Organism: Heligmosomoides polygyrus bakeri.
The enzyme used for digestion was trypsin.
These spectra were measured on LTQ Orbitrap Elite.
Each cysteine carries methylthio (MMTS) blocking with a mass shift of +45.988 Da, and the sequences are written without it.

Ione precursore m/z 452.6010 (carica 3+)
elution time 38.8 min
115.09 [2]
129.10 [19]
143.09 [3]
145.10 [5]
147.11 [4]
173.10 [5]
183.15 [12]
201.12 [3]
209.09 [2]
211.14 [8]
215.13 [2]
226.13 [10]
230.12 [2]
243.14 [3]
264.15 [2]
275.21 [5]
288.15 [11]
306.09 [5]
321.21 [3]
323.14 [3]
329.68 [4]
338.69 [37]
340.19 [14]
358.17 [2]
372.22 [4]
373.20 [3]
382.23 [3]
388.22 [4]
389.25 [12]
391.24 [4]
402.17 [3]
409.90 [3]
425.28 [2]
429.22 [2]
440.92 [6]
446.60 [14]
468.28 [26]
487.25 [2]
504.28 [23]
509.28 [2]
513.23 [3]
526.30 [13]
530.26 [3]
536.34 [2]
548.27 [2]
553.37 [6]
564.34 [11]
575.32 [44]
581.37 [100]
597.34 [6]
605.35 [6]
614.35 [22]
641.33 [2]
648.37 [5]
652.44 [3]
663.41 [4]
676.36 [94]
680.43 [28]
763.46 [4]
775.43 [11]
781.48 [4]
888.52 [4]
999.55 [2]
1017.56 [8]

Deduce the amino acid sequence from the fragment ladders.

The neutral mass calculated from the precursor m/z 452.6010 and charge 3+ is 1354.781 Da.

y series, C-terminal residue first, counted from water plus a proton (19.018):
y1 147.11: +128.09 = K
y2 275.21: +128.10 = K
y3 389.25: +114.04 = N
y4 504.28: +115.03 = D
y5 575.32: +71.04 = A
y6 676.36: +101.04 = T
y7 775.43: +99.07 = V
y8 888.52: +113.09 = L/I
y9 1017.56: +129.04 = E
From the last y ion to the whole peptide (MH+): 338.23 = an unread stretch

Reading the b ions from the N-terminus, with a proton (1.007) as the start:
b? 468.28: +467.27 = an unread stretch
b? 581.37: +113.09 = L/I
b? 680.43: +99.06 = V
b? 781.48: +101.05 = T

Partial sequence: <338.23>ELVTADNKK. L is written for L/I.

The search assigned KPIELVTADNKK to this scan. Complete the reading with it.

The gap of 338.23 is KPI, calculated 338.232.
Peptide mass: 1354.782 Da (calculated).

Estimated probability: 99%
Assigned peaks:
ion	m/z
b5	581.37
y6	676.36
y5	575.32
y6(2+)	338.69
b6	680.43
b4	468.28
y4	504.28
y11(2+)	614.35
y1-H2O	129.10
PIE internal	340.19
precursor-H2O(3+)	446.60
y3	389.25
y7	775.43
b5-NH3	564.34
b4-NH3(2+)	226.13
y9	1017.56
PI internal	211.14
b11(2+)	605.35
a5	553.37
y2	275.21
y1	147.11
b6-NH3	663.41
b7	781.48
y7(2+)	388.22
y6-H2O(2+)	329.68
b7-H2O	763.46
y8	888.52
b7(2+)	391.24
NK internal	243.14
VT internal	201.12
a6	652.44
y11(3+)	409.90
DNK internal	358.17
y9-H2O	999.55
y4-NH3	487.25
y9(2+)	509.28